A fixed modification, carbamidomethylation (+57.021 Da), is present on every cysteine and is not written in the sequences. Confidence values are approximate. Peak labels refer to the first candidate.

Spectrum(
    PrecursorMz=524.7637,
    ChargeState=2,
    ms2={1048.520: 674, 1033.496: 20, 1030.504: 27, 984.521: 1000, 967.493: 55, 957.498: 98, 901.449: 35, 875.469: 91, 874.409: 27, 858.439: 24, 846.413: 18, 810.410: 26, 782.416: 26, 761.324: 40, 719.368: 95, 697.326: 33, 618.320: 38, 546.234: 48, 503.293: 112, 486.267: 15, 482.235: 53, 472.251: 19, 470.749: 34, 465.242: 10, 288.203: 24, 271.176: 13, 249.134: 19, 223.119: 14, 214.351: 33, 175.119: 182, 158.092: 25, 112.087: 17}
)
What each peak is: 175.119 = y1; 288.203 = y2; 503.293 = y4; 618.320 = y5; 719.368 = y6; 875.469 = y7; 546.234 = b4; 761.324 = b6; 874.409 = b7; 158.092 = y1-NH3; 271.176 = y2-NH3; 486.267 = y4-NH3; 858.439 = y7-NH3; 482.235 = b4-CH4SO; 697.326 = b6-CH4SO; 810.410 = b7-CH4SO; 846.413 = a7; 1048.520 = parent; 112.087 = Imm-R-NH3
Proposed sequence: [+26.0157]-M[+15.9949]RTDNTIR
Confidence: 0.90
Theoretical neutral mass: 1047.5131 Da
Intensity explained: 53%
Cleavages seen: 6 of 7
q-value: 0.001
Residues the ladder does not order: N5-T6

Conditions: The analysed material came from Nicotiana benthamiana. The sample: material: leaf; extract: streptavidin-enriched biotinylated proteins; treatment: biotin labelling; method: Q Exactive HF, top7; pooled peak list. Protein cleavage by trypsin. These are deconvoluted peaks, so an ion of higher charge, the precursor included, can appear at its 1+ m/z.